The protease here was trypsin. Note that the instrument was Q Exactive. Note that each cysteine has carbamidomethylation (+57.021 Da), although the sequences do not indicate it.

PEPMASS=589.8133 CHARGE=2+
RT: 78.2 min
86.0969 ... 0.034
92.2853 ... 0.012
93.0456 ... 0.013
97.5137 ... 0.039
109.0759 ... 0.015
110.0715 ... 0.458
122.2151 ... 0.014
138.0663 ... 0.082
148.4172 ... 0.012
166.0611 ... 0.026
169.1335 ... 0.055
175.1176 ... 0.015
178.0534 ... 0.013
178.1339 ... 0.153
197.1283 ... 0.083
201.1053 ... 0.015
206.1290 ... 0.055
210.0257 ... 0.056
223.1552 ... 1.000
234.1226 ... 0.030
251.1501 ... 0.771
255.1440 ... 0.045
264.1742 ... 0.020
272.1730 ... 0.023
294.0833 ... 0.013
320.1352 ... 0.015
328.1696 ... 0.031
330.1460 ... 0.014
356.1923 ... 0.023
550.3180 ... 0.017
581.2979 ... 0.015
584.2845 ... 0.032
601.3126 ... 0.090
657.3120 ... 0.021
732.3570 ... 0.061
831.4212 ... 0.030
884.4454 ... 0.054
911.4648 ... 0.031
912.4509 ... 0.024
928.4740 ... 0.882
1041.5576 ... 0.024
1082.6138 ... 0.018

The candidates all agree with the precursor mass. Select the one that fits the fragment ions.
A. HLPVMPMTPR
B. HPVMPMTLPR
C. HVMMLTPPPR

Best fit: A
The b and y ion matches total 8 for A, 3 for B and 3 for C.

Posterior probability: 99%
Ions assigned:
imm(L/I)	86.0969
imm(H)	110.0715
internal PV-CO	169.1335
y1	175.1176
internal PV	197.1283
a2	223.1552
b2	251.1501
y2-NH3	255.1440
y2	272.1730
internal PVM	328.1696
internal PMT	330.1460
y3-NH3	356.1923
precursor-NH3(2+)	581.2979
y5-NH3	584.2845
y5	601.3126
internal PVMPMT	657.3120
y6	732.3570
y7	831.4212
y8	928.4740
y9	1041.5576